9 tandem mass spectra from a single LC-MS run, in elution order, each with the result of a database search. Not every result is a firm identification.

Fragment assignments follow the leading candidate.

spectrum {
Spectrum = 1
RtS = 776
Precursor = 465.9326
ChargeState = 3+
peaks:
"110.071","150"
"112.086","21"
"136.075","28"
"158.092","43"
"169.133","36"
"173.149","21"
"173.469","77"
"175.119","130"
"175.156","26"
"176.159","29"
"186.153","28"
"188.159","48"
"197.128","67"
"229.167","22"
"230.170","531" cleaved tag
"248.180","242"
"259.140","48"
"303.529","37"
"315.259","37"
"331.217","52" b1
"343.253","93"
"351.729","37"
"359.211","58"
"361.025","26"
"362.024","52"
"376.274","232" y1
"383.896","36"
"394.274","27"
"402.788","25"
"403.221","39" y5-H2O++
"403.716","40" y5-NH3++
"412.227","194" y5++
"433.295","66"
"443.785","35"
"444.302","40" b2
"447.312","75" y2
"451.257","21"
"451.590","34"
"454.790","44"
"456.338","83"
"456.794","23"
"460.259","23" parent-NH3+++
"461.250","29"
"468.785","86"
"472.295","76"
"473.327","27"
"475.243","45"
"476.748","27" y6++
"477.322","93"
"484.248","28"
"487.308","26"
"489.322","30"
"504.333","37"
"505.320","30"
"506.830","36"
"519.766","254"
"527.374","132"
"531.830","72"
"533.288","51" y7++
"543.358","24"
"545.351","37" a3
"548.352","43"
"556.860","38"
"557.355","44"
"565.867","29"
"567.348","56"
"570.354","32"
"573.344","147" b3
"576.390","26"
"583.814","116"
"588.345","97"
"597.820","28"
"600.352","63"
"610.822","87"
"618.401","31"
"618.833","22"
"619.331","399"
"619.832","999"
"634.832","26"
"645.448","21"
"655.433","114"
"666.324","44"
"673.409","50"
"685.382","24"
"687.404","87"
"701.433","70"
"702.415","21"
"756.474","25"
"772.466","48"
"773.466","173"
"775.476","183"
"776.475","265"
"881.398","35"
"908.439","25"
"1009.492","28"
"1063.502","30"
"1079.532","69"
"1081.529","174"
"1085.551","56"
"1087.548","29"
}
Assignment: [+229.1629]-TIEQPEAK[+229.1629] plus a sodium ion in place of a proton (+21.982 Da), site not determined
Conf.: possible
Measured neutral mass: 1394.776 Da

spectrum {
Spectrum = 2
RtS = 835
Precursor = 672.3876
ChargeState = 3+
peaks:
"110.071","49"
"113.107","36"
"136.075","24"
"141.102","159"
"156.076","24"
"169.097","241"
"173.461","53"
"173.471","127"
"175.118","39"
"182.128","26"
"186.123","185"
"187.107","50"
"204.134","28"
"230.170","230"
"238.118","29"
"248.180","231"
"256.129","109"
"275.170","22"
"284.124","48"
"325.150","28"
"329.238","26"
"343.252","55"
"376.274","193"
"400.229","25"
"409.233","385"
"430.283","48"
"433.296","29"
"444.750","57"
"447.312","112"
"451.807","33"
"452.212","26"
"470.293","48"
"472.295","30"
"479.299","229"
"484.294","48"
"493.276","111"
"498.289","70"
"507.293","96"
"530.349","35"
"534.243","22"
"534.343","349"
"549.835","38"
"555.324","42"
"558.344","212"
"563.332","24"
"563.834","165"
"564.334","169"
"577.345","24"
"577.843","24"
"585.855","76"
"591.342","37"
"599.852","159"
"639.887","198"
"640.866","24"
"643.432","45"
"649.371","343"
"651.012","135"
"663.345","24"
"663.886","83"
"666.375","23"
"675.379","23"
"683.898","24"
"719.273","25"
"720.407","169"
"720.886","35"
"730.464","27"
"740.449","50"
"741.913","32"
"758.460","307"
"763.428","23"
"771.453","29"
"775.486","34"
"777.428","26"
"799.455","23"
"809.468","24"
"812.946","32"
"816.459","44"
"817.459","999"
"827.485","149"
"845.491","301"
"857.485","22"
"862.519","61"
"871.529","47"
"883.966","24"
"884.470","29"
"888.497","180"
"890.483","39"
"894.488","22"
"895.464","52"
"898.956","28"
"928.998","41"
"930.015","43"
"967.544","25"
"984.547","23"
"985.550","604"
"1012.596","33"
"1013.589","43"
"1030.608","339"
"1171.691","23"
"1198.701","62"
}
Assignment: no reliable match
Measured neutral mass: 2014.141 Da

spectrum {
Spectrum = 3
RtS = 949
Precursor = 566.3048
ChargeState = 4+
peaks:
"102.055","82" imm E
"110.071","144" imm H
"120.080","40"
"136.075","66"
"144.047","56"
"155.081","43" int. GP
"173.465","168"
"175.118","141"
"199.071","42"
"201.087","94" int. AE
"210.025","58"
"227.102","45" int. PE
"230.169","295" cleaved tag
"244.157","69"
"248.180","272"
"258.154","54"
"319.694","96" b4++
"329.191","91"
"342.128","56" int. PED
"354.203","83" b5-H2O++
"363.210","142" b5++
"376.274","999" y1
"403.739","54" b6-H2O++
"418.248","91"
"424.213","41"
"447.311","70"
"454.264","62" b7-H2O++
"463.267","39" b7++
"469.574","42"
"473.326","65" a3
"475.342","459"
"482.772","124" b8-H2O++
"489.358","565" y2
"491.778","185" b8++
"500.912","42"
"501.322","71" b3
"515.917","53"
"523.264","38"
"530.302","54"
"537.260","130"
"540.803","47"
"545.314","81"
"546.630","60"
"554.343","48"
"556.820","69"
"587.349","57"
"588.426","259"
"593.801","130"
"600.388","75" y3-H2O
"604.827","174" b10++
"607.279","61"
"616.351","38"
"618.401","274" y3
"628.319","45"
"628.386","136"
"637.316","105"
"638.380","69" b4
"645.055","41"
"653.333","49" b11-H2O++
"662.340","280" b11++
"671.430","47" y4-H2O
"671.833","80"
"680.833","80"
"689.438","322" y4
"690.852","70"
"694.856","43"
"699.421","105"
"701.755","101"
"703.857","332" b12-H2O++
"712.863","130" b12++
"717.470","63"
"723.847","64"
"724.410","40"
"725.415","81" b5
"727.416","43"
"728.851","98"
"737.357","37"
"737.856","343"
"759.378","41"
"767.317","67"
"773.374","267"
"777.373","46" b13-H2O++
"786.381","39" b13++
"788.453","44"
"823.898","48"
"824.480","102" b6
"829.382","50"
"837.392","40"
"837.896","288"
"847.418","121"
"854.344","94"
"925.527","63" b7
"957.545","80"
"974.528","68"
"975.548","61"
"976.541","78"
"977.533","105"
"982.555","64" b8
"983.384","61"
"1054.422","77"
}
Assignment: [+229.1629]-TIGHSVTGPEDTM[+15.9949]AELK[+229.1629] selected as M+2
Conf.: confident
PTMs: a TMT 6/10/11-plex tag on the N-terminus, oxidation on M13 and a TMT 6/10/11-plex tag on K17 | Calculated monoisotopic mass: 2259.1822 Da | Measured neutral mass: 2261.190 Da (M+2 peak)

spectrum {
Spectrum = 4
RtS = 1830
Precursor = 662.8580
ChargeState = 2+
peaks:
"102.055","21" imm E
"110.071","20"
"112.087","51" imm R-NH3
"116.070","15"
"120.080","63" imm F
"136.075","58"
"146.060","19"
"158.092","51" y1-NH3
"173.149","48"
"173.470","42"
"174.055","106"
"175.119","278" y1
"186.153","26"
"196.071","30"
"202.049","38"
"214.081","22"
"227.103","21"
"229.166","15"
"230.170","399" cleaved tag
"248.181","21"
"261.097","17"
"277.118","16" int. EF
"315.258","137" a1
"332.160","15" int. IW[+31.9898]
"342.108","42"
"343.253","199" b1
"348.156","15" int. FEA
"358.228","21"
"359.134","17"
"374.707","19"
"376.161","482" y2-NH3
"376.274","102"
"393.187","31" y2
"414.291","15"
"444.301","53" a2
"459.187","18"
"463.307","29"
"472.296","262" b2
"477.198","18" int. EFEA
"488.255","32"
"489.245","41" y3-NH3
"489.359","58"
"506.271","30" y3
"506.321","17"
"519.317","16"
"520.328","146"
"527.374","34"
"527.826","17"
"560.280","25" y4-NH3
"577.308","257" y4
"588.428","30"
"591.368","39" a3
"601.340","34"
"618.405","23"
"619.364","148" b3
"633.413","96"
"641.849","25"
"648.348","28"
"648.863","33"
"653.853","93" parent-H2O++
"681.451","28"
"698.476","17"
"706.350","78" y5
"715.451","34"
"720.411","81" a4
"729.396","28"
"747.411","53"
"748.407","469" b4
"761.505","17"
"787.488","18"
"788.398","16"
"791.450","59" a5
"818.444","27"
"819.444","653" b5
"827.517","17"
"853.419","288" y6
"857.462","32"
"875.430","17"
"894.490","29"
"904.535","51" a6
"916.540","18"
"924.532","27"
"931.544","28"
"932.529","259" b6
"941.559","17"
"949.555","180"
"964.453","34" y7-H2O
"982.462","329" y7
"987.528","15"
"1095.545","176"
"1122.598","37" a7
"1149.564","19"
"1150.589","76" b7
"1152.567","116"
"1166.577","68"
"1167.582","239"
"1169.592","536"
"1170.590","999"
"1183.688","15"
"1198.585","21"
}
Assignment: [+229.1629]-LEFEAIW[+31.9898]R
Conf.: probable
PTMs: a TMT 6/10/11-plex tag on the N-terminus and dioxidation on W7 | Calculated monoisotopic mass: 1323.7026 Da | Measured neutral mass: 1323.701 Da

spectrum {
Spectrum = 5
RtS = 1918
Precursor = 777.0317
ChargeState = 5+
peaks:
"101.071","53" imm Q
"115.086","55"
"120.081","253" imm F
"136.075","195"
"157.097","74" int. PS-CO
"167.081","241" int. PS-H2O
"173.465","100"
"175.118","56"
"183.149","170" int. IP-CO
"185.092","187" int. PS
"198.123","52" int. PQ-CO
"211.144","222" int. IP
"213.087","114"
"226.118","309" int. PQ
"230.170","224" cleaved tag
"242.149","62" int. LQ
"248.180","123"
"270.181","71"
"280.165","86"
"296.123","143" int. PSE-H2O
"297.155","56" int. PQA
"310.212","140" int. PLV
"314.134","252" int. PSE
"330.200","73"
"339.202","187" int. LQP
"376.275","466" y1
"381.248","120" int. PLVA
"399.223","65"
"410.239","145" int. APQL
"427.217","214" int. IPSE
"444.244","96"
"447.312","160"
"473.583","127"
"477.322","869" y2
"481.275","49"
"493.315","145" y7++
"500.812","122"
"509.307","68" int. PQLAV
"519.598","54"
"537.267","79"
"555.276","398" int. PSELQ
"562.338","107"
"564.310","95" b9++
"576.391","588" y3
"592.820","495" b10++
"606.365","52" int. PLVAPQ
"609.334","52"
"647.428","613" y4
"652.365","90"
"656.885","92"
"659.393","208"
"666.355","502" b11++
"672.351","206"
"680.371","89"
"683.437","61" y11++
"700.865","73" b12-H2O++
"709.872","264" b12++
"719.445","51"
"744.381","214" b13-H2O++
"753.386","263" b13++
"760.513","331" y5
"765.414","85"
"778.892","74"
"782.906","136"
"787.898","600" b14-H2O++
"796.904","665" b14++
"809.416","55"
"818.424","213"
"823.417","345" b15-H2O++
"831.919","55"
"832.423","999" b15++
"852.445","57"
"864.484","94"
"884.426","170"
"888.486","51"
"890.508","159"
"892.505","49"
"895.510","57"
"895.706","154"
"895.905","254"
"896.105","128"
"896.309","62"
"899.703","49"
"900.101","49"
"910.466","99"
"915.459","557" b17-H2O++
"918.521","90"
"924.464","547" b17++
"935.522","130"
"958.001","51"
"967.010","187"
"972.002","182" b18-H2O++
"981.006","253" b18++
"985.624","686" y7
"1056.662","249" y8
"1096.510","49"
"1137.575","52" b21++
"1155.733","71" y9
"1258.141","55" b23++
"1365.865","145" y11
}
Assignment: [+229.1629]-SRPQAPFGGGFSSSAPSIPSELQPLVAPQLAVTK[+229.1629] selected as M+1
Conf.: confident
PTMs: a TMT 6/10/11-plex tag on the N-terminus and a TMT 6/10/11-plex tag on K34 | Calculated monoisotopic mass: 3879.1300 Da | Measured neutral mass: 3880.122 Da (M+1 peak)

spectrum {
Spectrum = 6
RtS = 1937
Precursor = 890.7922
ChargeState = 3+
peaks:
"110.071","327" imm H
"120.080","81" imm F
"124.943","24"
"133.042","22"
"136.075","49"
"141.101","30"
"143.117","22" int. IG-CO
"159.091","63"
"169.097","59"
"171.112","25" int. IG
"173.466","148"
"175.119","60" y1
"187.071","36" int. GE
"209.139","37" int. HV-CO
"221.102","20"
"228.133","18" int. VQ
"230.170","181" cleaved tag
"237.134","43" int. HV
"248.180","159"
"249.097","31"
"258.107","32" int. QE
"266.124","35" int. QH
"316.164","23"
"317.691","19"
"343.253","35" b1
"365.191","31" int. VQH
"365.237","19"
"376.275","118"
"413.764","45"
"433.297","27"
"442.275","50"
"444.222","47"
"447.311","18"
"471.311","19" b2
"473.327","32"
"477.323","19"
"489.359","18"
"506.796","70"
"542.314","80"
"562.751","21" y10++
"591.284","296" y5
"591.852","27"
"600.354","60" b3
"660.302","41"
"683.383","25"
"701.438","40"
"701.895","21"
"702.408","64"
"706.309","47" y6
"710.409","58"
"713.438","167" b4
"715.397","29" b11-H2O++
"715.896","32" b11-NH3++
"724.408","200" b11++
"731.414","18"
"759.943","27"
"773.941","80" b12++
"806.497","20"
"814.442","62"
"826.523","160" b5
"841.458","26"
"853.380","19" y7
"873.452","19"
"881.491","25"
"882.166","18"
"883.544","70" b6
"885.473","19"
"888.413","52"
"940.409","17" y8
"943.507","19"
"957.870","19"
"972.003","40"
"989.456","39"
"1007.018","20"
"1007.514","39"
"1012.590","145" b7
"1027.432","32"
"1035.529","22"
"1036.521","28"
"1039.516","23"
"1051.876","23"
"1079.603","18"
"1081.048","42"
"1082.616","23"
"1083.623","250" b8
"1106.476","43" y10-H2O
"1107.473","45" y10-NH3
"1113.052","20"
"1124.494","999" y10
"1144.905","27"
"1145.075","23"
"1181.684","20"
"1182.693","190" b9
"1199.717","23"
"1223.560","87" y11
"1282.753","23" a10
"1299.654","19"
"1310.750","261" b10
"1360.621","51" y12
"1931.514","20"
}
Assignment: [+229.1629]-IQEIIGEAVQHVPSSFN[+0.9840]SQSNR
Conf.: probable
PTMs: a TMT 6/10/11-plex tag on the N-terminus and deamidation on N17 | Calculated monoisotopic mass: 2669.3612 Da | Measured neutral mass: 2669.355 Da

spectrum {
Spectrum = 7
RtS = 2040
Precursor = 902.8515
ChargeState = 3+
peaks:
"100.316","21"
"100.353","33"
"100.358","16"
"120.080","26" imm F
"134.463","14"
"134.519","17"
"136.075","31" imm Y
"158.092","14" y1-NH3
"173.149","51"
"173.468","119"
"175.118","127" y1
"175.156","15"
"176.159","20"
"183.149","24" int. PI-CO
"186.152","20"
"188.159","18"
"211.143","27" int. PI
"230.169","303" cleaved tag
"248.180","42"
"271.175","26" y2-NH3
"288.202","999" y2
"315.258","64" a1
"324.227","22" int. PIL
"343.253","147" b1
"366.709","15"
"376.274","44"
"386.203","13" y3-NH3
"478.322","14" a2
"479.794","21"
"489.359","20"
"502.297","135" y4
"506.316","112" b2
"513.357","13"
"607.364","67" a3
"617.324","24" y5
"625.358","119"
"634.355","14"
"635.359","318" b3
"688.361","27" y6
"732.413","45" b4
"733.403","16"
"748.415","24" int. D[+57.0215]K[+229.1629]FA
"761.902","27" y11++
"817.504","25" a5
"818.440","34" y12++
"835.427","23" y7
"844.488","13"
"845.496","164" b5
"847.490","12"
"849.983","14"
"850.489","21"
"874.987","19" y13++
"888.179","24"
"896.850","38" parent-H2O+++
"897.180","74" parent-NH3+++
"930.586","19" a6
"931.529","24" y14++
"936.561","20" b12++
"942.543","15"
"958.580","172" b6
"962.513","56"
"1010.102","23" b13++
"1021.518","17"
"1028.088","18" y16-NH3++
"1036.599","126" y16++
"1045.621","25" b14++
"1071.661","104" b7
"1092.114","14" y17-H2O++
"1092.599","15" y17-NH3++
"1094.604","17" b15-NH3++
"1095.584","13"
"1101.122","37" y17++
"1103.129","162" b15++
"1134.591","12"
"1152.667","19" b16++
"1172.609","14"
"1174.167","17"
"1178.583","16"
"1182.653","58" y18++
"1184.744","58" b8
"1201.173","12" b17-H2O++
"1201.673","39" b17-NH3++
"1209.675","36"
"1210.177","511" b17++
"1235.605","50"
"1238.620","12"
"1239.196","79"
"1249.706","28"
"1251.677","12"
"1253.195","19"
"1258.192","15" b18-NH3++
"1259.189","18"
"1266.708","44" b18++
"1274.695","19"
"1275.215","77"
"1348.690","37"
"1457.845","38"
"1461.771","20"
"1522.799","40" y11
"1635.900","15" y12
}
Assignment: [+229.1629]-LYEPILILGTD[+57.0215]K[+229.1629]FADVDIR
Conf.: possible
Measured neutral mass: 2705.533 Da

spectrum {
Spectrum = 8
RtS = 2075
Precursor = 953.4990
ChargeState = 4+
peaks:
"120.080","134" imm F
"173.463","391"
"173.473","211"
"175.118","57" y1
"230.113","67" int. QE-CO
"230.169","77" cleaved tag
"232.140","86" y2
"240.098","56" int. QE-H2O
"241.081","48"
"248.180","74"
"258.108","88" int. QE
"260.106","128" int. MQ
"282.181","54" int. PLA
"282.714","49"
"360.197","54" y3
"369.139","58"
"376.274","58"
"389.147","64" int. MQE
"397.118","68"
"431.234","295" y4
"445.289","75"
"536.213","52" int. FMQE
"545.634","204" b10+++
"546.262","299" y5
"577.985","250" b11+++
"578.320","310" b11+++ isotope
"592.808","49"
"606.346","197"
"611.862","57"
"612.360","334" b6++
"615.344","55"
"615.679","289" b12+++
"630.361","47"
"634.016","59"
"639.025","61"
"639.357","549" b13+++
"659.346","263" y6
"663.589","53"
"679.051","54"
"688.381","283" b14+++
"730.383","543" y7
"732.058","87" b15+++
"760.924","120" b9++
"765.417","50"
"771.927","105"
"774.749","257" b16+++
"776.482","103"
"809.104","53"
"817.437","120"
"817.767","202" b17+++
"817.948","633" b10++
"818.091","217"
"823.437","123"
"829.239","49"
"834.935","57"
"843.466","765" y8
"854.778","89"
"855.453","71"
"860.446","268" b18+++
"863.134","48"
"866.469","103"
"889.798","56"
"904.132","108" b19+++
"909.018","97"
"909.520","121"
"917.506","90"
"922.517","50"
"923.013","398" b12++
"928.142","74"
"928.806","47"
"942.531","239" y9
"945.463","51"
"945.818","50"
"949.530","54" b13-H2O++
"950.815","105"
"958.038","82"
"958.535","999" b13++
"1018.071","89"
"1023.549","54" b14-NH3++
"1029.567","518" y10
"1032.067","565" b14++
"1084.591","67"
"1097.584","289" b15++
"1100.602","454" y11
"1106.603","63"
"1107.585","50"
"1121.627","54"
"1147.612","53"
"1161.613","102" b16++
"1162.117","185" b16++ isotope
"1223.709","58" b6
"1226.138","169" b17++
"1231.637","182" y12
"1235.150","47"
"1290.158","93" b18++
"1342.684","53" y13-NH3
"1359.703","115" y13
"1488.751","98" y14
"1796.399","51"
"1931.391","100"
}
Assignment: [+229.1629]-QEEHLK[+229.1629]PAENPLAFMQEQMASVLALDAQGR selected as M+1
Conf.: confident
PTMs: a TMT 6/10/11-plex tag on the N-terminus and a TMT 6/10/11-plex tag on K6 | Calculated monoisotopic mass: 3808.9646 Da | Measured neutral mass: 3809.967 Da (M+1 peak)

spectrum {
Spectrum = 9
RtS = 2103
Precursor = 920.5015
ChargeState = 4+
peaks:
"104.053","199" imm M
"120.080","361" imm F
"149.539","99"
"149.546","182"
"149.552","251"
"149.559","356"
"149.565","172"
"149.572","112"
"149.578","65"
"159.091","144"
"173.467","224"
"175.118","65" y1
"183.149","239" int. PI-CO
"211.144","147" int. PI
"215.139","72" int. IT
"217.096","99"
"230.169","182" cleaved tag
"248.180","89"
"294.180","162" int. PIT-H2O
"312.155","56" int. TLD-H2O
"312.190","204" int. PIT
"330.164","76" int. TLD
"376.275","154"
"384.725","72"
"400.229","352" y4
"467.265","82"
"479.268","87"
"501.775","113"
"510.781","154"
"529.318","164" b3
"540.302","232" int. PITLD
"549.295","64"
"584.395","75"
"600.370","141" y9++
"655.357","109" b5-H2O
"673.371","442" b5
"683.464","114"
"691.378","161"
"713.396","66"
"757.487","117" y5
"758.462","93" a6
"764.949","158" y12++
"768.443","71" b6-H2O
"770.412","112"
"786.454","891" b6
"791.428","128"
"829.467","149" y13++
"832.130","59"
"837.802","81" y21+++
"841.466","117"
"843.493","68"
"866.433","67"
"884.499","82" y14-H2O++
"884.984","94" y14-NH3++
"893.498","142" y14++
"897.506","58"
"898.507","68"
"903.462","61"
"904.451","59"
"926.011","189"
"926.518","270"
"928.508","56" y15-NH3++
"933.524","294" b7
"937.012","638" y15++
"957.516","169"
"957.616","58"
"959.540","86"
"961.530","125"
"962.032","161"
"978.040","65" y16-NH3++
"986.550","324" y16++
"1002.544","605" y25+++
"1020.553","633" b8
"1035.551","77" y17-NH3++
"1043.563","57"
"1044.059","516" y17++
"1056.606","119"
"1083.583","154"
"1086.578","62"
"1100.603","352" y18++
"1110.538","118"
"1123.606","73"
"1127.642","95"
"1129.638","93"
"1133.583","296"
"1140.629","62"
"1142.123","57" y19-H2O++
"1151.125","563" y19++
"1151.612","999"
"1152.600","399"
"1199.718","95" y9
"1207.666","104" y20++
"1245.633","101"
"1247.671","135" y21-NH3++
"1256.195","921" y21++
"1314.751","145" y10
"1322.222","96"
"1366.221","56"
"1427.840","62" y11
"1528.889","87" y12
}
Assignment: [+229.1629]-LADGSLFSM[+15.9949]PITLDVSQETIDELSIK[+229.1629]PGAR selected as M+1
Conf.: probable
PTMs: a TMT 6/10/11-plex tag on the N-terminus, oxidation on M9 and a TMT 6/10/11-plex tag on K26 | Calculated monoisotopic mass: 3676.9639 Da | Measured neutral mass: 3677.977 Da (M+1 peak)

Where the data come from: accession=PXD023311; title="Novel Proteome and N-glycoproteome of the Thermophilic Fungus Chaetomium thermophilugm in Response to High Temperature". The specimen is from Thermochaetoides thermophila. The sample: strain: CGMCC 3.17990; material: mycelium; medium: CCM medium; time: 3 days growth; temperature: 30, 50 and 55 °C mixed in one TMT set; fraction: 9. Digested with trypsin. Spectra were acquired by HCD fragmentation; the instrument was Q Exactive Plus.